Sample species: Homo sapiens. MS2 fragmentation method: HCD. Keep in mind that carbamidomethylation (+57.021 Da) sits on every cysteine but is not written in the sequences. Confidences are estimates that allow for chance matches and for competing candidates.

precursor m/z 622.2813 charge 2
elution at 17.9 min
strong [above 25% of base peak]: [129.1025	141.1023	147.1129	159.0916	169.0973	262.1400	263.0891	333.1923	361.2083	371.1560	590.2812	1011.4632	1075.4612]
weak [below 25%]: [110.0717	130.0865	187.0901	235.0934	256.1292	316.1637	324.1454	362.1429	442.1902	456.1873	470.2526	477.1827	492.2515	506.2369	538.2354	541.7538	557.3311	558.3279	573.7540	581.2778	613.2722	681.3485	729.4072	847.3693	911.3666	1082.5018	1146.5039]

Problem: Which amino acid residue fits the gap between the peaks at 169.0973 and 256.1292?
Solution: That is a gap of 87.0319, so it matches serine (S) (residue mass 87.0320).

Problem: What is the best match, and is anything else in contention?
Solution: PASDQM(+15.99)QHWK 99%

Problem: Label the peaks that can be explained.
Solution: y1 at 147.1129 | y2 at 333.1923 | y3 at 470.2526 | y8 at 1075.4612 | y8^2 at 538.2354 | y9 at 1146.5039 | y9^2 at 573.7540 | b2 at 169.0973 | b3 at 256.1292 | b4 at 371.1560 | b8 at 911.3666 | b8^2 at 456.1873 | y1-18 at 129.1025 | y1-17 at 130.0865 | y2-17 at 316.1637 | y4-17 at 581.2778 | y5-64 at 681.3485 | y8-64 at 1011.4632 | y8-64^2 at 506.2369 | y9-64 at 1082.5018 | y9-64^2 at 541.7538 | b8-64 at 847.3693 | a2 at 141.1023 | precursor-64^2 at 590.2812 | precursor-18^2 at 613.2722 | int. HW at 324.1454 | Imm-H at 110.0717 | Imm-W at 159.0916

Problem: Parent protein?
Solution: Catalase (CAT, P04040), residues 7 to 16.

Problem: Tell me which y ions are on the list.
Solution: y1, y2, y3, y8 and y9.

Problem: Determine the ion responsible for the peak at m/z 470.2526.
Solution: m/z 470.2526: y3, the last 3 residues (HWK), charge 1+.